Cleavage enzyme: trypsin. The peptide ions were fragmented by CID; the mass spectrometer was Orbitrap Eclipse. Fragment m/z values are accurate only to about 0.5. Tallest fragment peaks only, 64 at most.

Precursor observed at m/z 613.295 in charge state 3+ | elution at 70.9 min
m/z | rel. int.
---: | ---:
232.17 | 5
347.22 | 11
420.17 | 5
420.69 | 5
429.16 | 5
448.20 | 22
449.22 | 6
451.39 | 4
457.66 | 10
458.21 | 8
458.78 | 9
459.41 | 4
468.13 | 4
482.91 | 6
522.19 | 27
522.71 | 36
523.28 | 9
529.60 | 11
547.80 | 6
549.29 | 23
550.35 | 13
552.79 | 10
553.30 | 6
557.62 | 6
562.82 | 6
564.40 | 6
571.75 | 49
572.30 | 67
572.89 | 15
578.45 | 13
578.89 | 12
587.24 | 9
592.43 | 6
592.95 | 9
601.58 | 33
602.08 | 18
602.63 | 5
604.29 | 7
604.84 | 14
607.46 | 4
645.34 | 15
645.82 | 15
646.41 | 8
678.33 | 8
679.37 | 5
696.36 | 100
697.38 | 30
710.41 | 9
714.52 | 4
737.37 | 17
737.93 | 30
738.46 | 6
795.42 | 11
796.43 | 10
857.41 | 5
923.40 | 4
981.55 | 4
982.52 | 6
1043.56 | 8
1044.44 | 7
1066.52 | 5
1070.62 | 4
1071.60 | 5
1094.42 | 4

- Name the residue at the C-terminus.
  It is arginine (R).

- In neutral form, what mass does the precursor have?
  1836.863 Da, calculated as (m/z − 1.00728) × 3.

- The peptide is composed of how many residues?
  The peptide is 14 residues long.

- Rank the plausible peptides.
  (tmtpro)-GSC(cam)TFGEVFTTDGR
Match confidence: 99%
Other candidates: none in contention

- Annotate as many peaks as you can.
  232.17 = y2; 347.22 = y3; 448.20 = y4; 549.29 = y5; 696.36 = y6; 795.42 = y7; 981.55 = y9; 710.41 = b4; 857.41 = b5; 1043.56 = b7; 522.71 = b7^2; 571.75 = b8^2; 645.34 = b9^2; 678.33 = y6-H2O; 562.82 = b8-H2O^2; 737.37 = b11-H2O^2; 697.38 = y6 isotope

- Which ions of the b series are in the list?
  b4, b5, b7, b8 and b9.

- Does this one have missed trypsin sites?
  The peptide contains none.

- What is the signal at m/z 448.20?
  Assignment for m/z 448.20: y4, i.e. the last 4 residues (TDGR), charge 1+.